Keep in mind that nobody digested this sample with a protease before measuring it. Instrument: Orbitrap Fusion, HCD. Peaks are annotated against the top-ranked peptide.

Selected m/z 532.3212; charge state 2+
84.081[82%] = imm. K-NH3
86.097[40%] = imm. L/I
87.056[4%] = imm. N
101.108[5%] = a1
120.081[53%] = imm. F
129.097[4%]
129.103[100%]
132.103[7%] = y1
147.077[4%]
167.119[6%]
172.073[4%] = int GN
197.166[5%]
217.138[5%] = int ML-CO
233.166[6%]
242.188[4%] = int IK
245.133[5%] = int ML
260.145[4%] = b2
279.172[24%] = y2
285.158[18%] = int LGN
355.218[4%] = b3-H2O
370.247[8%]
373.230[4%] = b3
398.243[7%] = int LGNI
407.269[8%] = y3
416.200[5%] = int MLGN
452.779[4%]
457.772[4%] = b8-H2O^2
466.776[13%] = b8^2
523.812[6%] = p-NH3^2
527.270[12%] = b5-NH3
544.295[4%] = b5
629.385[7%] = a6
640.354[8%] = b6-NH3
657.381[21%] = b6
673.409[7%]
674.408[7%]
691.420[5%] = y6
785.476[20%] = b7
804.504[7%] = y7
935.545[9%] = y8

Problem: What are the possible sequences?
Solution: KMLGNIKFI
Certainty: 99%